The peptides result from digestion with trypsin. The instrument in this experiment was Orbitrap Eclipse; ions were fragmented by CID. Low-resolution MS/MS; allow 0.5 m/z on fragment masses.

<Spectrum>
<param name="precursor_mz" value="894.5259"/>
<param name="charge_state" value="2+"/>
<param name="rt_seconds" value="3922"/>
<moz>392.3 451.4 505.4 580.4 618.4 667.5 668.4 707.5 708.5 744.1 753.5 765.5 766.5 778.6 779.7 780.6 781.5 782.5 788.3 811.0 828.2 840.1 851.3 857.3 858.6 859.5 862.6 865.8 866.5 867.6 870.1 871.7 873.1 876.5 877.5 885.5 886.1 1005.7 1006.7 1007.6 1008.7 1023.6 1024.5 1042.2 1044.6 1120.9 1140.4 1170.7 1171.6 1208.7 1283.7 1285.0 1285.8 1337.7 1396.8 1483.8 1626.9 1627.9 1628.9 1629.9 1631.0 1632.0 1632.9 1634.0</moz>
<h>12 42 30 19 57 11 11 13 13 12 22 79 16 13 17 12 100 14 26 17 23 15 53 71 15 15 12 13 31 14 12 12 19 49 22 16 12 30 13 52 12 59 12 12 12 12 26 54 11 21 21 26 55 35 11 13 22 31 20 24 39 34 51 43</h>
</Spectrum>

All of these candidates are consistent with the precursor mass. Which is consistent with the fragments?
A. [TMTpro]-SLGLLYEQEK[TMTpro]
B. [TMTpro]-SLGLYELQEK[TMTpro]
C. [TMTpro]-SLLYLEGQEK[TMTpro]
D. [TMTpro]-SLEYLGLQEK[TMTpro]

Final answer: C, [TMTpro]-SLLYLEGQEK[TMTpro]. Ion matches (b and y): 10 for A, 9 for B, 15 for C and 9 for D.

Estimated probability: 99%
Peak annotations: 392.3: b1, 451.4: y1, 505.4: b2, 580.4: y2, 618.4: b3, 753.5: a4, 765.5: y4, 766.5: y4 M+1, 781.5: b4, 782.5: b4 M+1, 876.5: b5-H2O or y5-H2O, 885.5: parent-H2O++, 1007.6: y6, 1008.7: y6 M+1, 1023.6: b6, 1024.5: b6 M+1, 1170.7: y7, 1171.6: y7 M+1, 1208.7: b8, 1283.7: y8, 1337.7: b9, 1396.8: y9